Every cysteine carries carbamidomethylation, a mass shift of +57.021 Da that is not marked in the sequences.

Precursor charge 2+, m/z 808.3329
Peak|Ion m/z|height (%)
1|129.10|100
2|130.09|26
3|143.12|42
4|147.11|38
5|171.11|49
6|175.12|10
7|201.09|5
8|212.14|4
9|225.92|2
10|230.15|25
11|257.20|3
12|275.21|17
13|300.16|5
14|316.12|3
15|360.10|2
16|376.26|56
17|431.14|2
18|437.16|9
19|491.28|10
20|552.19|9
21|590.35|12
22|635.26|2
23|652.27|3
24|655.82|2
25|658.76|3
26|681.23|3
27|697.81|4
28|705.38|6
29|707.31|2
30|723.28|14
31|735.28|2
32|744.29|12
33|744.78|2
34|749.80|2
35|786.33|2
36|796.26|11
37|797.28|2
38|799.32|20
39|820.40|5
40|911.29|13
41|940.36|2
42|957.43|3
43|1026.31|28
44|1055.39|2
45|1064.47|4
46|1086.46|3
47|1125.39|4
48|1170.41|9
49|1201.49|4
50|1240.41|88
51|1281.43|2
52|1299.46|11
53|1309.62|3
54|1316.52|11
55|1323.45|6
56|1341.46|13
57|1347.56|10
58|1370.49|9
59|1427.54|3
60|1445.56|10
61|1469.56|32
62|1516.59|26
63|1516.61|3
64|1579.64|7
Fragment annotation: 147.11 y1+ +K | 275.21 y2+ +K | 376.26 y3+ +T | 491.28 y4+ +D | 590.35 y5+ +V | 705.38 y6+ +D | 820.40 y7+ +D | 1064.47 y9+ +ED | 1316.52 y11+ +D[Cation:Na]D | 658.76 y11++ | 1445.56 y12+ +E | 723.28 y12++ | 1516.59 y13+ +A | 171.11 b2+ +VA | 300.16 b3+ +E | 437.16 b4+ +D[Cation:Na] | 552.19 b5+ +D | 681.23 b6+ +E | 796.26 b7+ +D | 911.29 b8+ +D | 1026.31 b9+ +D | 1125.39 b10+ +V | 1240.41 b11+ +D | 1341.46 b12+ +T | 1469.56 b13+ +K | 735.28 b13++ | 129.10 y1-H2O+ | 130.09 y1-NH3+ | 257.20 y2-H2O+ | 1427.54 y12-H2O+ | 749.80 y13-H2O++ | 1323.45 b12-H2O+ | 143.12 a2+ | 799.32 p-H2O++ | 201.09 int. AE | 212.14 int. TK-H2O | 230.15 int. TK | 360.10 int. DED
Best match: VAEDDEDDDVDTKK with a sodium ion in place of a proton (+21.982 Da) (unlocalised)
Chance of being right: 90%
Neutral mass: 1614.651 Da

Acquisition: The material is from Mus musculus. Islets (~100 per mouse) lysed in RIPA, ethanol-precipitated, reduced/alkylated (TCEP/CAA), trypsin digested; nanoLC on 50 cm C18 column, 180 min gradient, Q Exactive Plus, top-10 data-dependent HCD, triplicate injections. Sample conditions: strain: NOD; material: pancreatic islets. Protease for the digest: trypsin. Processing: isotope clusters collapsed and converted to charge 1; other peaks left as measured.